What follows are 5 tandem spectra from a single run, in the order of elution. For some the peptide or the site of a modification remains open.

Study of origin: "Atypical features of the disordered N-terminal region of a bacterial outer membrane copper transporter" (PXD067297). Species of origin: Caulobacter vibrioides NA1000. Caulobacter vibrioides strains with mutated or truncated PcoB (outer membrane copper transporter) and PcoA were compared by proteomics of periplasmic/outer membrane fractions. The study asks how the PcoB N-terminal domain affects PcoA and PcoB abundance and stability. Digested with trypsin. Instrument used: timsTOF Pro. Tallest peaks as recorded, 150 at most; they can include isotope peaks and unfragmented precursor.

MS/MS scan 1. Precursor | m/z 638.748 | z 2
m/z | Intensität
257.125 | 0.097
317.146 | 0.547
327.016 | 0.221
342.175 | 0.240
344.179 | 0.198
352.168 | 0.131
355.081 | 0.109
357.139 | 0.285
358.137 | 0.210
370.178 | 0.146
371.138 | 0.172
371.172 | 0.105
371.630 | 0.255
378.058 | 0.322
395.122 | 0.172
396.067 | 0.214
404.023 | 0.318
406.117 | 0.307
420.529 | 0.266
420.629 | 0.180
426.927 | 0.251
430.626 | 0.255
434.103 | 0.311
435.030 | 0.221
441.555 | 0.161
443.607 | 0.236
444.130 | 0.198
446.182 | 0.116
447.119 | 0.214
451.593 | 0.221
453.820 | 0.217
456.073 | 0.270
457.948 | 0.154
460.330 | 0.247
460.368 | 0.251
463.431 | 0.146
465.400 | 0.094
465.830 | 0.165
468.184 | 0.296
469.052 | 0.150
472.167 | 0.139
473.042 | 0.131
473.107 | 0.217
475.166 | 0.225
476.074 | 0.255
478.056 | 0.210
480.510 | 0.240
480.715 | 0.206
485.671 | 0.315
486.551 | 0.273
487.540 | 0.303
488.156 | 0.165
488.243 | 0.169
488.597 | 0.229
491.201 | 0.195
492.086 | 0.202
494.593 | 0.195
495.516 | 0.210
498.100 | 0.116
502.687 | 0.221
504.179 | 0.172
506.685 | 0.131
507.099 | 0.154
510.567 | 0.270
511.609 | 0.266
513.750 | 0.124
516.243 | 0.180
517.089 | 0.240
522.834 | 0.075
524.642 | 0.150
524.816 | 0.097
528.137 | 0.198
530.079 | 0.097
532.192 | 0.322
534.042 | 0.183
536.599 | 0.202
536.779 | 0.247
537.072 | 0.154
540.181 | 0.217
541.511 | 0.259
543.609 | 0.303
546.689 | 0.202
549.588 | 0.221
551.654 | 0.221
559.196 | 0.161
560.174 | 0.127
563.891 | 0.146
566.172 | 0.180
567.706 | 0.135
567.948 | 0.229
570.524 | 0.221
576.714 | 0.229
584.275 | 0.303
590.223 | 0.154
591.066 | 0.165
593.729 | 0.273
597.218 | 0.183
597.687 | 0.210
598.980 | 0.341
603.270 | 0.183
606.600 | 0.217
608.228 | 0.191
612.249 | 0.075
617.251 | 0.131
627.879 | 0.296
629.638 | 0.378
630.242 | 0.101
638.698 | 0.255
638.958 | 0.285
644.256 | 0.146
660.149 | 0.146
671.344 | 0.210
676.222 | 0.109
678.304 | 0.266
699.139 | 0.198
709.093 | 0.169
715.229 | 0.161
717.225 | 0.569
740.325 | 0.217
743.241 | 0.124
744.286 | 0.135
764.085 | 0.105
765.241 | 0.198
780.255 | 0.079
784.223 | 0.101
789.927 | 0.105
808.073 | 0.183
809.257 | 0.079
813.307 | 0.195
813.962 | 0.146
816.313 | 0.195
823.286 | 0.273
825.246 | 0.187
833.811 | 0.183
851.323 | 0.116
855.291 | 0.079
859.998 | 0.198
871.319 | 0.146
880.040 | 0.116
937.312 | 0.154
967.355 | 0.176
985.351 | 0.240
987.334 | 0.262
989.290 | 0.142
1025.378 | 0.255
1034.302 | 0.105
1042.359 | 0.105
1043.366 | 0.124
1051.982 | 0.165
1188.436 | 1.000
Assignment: ASSAAQSDAGDTTA with an aluminium ion in place of three protons (+23.958 Da); the site is not settled - 0.40; something unlisted - 0.60
Annotation:
b4	317.15
b5-H2O	370.18
y5	488.16
b6	516.24
y6	559.20
b7	603.27
prec-NH3++	630.24
y8-H2O	743.24
y9-H2O	871.32
b11	985.35
y13-NH3	1188.44

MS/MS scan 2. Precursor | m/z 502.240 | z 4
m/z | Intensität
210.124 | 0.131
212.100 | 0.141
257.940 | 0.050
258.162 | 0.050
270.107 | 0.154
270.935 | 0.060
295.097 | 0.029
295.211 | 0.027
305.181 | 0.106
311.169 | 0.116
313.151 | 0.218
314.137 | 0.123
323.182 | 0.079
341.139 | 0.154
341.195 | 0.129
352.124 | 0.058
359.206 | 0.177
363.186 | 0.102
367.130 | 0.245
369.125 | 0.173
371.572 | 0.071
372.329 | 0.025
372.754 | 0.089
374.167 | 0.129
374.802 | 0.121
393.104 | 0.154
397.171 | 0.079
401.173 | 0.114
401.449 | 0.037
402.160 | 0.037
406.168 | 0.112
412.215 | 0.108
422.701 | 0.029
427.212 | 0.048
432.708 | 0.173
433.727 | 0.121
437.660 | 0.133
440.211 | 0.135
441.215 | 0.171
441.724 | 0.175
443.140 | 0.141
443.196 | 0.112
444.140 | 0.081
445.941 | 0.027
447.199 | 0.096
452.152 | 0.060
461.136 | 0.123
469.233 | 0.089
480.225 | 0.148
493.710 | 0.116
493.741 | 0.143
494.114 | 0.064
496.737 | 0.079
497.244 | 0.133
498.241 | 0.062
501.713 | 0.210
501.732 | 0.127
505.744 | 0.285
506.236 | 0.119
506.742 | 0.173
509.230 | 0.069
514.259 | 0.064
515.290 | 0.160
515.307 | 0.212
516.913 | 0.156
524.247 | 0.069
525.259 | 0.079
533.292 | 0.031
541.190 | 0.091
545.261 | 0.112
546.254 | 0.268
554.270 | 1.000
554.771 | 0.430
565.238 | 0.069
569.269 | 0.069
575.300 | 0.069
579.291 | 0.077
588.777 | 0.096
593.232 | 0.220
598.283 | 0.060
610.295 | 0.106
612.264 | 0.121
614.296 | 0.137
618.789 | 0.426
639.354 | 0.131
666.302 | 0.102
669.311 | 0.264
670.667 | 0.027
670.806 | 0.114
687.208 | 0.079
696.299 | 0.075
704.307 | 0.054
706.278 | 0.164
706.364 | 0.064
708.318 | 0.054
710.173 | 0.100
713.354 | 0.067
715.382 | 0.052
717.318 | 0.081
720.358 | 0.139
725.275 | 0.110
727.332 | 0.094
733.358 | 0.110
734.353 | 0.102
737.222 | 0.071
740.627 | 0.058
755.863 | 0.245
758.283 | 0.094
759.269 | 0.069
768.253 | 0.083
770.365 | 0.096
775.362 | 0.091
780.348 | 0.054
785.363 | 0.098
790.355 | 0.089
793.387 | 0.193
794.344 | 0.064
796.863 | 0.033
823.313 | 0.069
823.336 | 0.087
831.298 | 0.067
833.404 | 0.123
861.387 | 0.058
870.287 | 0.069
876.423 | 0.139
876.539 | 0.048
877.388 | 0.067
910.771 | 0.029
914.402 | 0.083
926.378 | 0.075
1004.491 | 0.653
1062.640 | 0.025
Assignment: ADT(-18.01)AVGATTEPEHGGDPSRR - 0.35; AD(-18.01)TAVGATTEPEHGGDPSRR - 0.30; ADTAVGATT(-18.01)EPEHGGDPSRR - 0.10; ADTAVGAT(-18.01)TEPEHGGDPSRR - 0.10; something unlisted - 0.15
The doubt is over which residue is modified.
Protein match: Ubiquinol-cytochrome c reductase iron-sulfur subunit (CCNA_00505, A0A0H3C5K1)
Annotation, taking the likeliest candidate:
b3	270.11
internal T(-18.01)AVG	311.17
a4	313.15
internal PSR-H2O	323.18
b4	341.14
internal PSR	341.20
a5	412.22
y8-NH3++	432.71
b5	440.21
y8++	441.22
y13+++	480.23
y9-H2O++	496.74
b6	497.24
y9++	505.74
y4	515.31
y10-H2O++	545.26
y10++	554.27
y10++ iso1	554.77
internal PEHGGD	593.23
y11++	618.79
b8	669.31
y7-NH3	727.33
b9	770.37
y15-NH3++	775.36
y16++	833.40

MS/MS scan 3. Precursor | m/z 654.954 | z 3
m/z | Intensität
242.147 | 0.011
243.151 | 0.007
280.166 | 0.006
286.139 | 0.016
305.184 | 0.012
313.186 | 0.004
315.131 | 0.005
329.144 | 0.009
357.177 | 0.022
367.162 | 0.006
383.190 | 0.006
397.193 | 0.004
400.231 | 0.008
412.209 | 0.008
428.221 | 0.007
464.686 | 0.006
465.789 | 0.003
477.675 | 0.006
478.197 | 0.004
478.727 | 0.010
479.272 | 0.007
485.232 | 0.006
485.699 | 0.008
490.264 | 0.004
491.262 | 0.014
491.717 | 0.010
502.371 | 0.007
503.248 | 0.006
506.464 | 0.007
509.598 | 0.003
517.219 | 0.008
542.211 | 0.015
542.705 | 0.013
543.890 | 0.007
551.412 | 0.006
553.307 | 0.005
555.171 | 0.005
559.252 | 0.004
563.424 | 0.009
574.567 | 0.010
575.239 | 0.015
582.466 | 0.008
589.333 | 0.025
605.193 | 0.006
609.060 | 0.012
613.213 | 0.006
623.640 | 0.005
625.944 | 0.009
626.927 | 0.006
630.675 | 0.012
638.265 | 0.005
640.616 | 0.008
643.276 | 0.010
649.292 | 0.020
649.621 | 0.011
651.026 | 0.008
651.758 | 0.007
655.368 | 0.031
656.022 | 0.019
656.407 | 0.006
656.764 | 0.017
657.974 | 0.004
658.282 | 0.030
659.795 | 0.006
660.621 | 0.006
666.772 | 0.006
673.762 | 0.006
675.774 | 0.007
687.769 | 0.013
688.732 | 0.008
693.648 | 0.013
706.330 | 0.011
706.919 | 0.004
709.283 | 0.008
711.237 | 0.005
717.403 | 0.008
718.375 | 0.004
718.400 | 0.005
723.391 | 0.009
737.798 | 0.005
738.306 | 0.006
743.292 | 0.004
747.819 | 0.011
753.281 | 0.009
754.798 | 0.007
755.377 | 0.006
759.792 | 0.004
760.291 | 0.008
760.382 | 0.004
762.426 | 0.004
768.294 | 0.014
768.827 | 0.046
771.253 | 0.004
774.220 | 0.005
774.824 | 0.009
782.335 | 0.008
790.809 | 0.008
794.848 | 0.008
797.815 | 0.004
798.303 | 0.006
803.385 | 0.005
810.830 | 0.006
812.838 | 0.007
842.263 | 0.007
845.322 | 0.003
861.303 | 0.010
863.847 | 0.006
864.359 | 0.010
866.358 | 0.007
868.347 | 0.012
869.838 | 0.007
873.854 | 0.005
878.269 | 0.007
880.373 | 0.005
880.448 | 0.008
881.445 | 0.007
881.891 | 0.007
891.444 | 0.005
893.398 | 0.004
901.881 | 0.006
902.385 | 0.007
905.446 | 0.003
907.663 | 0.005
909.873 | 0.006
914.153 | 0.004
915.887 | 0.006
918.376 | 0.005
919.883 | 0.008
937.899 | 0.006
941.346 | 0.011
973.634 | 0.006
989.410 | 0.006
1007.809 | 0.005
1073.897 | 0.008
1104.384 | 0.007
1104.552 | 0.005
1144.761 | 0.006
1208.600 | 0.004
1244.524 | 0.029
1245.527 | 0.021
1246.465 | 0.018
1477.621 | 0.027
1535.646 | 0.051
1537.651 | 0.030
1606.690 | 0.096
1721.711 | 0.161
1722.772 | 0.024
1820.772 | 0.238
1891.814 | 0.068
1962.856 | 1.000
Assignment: AAVDAGYAPNDYQVGQTGK with a calcium ion in place of two protons (+37.947 Da); the site is not settled - 0.90
Protein match: Electron transfer flavoprotein subunit alpha (CCNA_00763, A0A0H3C7R1)
Annotation:
b3	242.15
internal AVD	286.14
y3	305.18
b4	357.18
b5	428.22
b6	485.23
y5	490.26
y9++	517.22
y6	589.33
prec-NH3+++	649.29
prec-NH3+++ iso1	649.62
y12++	658.28
y7	717.40
y7 iso1	718.40
y15-H2O++	794.85
y8	880.45
y8 iso1	881.45
y17-H2O++	901.88
y17-H2O++ iso1	902.39
y18-NH3++	937.90
y11	1244.52
y11 iso1	1245.53
b12	1246.47
y14	1535.65
y15	1606.69
y16	1721.71
y17	1820.77
y18	1891.81
prec	1962.86

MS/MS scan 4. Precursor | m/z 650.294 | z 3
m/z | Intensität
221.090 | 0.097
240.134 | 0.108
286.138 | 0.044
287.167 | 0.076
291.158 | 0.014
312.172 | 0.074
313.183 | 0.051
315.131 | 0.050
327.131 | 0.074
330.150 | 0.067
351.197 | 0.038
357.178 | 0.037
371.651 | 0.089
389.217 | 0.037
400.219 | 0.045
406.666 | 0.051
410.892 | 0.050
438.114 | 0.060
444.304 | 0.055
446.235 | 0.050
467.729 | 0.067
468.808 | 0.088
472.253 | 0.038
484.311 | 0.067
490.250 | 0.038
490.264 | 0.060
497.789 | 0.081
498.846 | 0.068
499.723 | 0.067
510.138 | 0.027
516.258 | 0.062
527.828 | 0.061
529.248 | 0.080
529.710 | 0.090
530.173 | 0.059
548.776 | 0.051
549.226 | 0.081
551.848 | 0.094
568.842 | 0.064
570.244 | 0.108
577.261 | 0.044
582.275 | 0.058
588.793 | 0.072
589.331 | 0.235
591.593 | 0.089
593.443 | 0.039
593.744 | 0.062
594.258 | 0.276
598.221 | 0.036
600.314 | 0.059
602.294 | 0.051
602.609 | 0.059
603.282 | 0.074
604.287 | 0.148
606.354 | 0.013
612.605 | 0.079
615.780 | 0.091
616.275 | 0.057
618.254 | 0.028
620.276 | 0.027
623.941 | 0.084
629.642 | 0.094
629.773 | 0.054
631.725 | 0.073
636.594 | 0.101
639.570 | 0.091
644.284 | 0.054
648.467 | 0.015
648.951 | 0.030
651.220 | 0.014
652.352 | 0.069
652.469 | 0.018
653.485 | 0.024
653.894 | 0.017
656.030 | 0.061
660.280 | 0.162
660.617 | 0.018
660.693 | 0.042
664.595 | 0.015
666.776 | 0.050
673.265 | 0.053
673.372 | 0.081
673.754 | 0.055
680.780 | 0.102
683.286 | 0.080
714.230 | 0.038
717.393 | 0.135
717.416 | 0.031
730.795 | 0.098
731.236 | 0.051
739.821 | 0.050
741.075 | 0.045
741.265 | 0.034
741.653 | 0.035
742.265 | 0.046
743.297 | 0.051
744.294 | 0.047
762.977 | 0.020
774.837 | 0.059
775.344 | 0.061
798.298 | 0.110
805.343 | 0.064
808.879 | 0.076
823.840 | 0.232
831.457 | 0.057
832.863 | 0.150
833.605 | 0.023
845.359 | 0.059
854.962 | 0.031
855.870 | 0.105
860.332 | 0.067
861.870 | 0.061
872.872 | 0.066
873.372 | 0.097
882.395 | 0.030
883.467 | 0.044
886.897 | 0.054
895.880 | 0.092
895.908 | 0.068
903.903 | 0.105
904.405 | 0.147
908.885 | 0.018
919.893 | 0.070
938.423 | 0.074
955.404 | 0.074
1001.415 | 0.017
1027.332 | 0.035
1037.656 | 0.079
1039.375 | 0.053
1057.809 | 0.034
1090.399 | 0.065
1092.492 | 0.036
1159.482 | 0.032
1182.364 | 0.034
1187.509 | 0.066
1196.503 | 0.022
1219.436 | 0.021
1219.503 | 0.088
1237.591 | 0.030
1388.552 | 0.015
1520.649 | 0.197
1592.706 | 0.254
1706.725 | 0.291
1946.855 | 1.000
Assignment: AAVDAGYAPNDYQVGQTGK, carrying an aluminium ion in place of three protons (+23.958 Da) at an undetermined site - 0.40; something unlisted - 0.60
Annotation:
b4	357.18
y5-H2O	472.25
y5	490.26
y6	589.33
y11++	615.78
prec-H2O+++	644.28
y7	717.39
y16-H2O++	845.36
y17++	903.90
y17++ iso1	904.41
y15	1592.71

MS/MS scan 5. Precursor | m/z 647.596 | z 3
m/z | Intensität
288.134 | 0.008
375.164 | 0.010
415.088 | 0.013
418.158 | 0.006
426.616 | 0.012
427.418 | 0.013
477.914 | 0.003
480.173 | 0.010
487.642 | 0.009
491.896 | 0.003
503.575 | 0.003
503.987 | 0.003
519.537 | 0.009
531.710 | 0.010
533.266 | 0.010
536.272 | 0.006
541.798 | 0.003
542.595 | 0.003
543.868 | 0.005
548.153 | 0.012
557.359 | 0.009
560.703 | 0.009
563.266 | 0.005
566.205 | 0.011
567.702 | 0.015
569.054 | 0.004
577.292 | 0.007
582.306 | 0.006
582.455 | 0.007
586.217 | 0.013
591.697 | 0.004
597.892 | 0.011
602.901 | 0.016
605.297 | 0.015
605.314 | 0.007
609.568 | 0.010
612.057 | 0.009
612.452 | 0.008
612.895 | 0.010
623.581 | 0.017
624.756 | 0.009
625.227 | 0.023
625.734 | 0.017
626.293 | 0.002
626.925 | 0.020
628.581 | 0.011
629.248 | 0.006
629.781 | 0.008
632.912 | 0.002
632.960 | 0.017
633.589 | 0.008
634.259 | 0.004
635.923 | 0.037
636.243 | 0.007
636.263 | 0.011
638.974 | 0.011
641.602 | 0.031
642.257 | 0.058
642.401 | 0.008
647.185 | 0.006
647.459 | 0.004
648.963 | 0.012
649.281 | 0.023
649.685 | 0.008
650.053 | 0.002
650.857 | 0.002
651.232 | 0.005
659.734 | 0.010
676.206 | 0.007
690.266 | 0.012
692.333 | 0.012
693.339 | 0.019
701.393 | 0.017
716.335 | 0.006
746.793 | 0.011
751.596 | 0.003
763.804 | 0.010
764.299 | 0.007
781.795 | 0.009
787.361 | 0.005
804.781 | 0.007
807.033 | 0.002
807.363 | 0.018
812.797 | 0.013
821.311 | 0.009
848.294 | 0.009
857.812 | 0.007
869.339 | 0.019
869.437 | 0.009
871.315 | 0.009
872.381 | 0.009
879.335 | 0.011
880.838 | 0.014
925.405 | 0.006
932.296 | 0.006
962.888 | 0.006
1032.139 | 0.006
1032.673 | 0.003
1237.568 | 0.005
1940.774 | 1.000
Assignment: GKNDFDGFNTDSPEFGR plus a calcium ion in place of two protons (+37.947 Da), site not determined - 0.40; something unlisted - 0.60
Annotation:
b10++	567.70
y5	605.30
b11++	625.23
b11++ iso1	625.73
prec-H2O+++	641.60
b12-H2O++	659.73
y12++	690.27
y6	692.33
y13++	763.80
y13++ iso1	764.30
b14++	781.80
y7	807.36
y14-NH3++	812.80
y14++	821.31
y15-H2O++	869.34
prec	1940.77